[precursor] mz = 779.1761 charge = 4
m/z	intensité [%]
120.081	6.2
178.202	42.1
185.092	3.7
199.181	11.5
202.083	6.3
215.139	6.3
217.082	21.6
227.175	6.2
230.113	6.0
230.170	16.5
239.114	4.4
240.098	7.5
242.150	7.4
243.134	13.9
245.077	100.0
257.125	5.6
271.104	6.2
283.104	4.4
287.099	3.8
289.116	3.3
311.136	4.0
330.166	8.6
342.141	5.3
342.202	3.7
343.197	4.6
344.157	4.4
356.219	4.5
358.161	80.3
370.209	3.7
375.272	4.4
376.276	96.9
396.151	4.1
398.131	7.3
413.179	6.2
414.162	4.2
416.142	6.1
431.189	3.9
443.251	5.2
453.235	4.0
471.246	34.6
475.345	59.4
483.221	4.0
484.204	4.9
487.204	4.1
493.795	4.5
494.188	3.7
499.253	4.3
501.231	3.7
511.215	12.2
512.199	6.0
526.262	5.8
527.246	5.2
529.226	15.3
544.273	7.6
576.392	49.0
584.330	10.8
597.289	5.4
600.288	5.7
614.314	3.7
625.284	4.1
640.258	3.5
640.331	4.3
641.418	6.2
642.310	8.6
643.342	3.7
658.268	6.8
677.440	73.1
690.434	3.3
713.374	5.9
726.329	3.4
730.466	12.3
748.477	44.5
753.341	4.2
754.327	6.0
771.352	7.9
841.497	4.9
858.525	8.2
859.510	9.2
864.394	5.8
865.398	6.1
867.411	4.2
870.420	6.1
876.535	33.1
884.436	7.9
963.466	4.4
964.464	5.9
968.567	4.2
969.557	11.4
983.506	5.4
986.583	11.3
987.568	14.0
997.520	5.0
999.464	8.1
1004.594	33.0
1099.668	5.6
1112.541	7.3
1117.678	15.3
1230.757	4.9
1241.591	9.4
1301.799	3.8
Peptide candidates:
1. DELILEGNDIELVSNSAALIQQATTVK(tmt), probability 0.99
Modified residues: a TMT 6/10/11-plex tag on K27
Calculated monoisotopic mass: 3112.6706 Da
Error: +1.5 ppm
Precursor neutral mass: 3112.675 Da
Ions assigned: int LI-CO (199.181), int SN (202.083), int EL-CO (215.139), a(2) (217.082), int LI (227.175), int SAA (230.113), tag ion (230.170), int IQ (242.150), int EL (243.134), b(2) (245.077), int QQ (257.125), int SNS-H2O (271.104), int GND (287.099), int SNS (289.116), a(3) (330.166), int ELV (342.202), int SAAL (343.197), int NSAA (344.157), int ELI (356.219), b(3) (358.161), int IQQ (370.209), y(1) (376.276), int EGND (416.142), a(4) (443.251), b(4)-H2O (453.235), b(4) (471.246), y(2) (475.345), y(7)-H2O^2 (493.795), y(3) (576.392), b(5) (584.330), y(4) (677.440), b(6) (713.374), y(5)-H2O (730.466), y(5) (748.477), y(6)-H2O (858.525), y(6)-NH3 (859.510), b(8)-NH3 (867.411), y(6) (876.535), b(8) (884.436), y(7)-H2O (986.583), y(7)-NH3 (987.568), b(9) (999.464), y(7) (1004.594), y(8)-H2O (1099.668), b(10) (1112.541), y(8) (1117.678), y(9) (1230.757), b(11) (1241.591), y(10) (1301.799)

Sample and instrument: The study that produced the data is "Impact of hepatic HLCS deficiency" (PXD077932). Derived from Mus musculus. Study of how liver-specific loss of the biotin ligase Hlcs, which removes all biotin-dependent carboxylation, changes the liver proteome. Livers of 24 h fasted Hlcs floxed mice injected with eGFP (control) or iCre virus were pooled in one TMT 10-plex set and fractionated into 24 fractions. Conditions of this sample: run type: fraction series; material: liver; genotype: Hlcs floxed; time: 24 h fasted; tmt mix: eGFP-injected control and iCre-injected Hlcs liver knockout; fraction: 3. The protease here was trypsin. Setup: Orbitrap Fusion Lumos, HCD.